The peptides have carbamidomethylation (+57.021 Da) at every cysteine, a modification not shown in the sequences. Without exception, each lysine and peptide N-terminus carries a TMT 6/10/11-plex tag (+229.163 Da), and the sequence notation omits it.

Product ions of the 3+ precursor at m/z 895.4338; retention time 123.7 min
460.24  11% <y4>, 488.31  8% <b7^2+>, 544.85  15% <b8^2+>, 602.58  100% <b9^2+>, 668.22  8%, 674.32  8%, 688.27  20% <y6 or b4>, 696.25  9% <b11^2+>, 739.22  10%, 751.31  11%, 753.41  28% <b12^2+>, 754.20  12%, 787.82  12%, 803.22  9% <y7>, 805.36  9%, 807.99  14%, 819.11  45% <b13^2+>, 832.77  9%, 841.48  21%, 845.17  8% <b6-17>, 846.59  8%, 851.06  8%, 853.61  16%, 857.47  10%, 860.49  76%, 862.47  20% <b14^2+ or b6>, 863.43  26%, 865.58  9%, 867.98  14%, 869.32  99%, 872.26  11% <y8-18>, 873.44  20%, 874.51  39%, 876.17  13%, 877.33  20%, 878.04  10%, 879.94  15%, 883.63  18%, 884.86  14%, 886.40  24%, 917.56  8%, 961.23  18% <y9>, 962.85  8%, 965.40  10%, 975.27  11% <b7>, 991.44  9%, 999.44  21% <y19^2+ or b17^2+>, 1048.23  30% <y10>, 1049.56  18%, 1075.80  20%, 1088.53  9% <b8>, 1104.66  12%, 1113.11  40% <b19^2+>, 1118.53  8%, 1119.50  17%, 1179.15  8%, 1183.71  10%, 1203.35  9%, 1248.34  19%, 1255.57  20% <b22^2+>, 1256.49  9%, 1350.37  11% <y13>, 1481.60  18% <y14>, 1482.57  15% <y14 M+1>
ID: RSQSSSLLDMGNMSASDLDVADR
How sure: 99%
Next best: none
Chemical formula: C104[13C]4H183N32[15N]O42S2
Mass error: +1.9 ppm
Intensity explained: 40%
Bond coverage: 11 of 22
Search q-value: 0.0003
Source protein: Exocyst complex component 1 (EXOC1, Q9NV70)
Residues: 486-508
Organism: Homo sapiens
Precursor neutral mass: 2683.280 Da
Order not fixed by the main ion series: R1-L7, A15-S16, D17-D19, V20-D22

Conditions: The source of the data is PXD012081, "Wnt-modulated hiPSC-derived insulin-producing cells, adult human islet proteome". The sample under study is from Homo sapiens. Sample details: run type: fraction series; material: hiPSC-derived pancreatic endocrine cells and adult pancreatic islets (mixed in TMT pool); extract: basic pH reversed-phase peptide fraction. Digestion protease: trypsin. Fragment spectra were generated by CID and measured on Orbitrap Fusion. Low-resolution MS/MS; allow 0.5 m/z on fragment masses.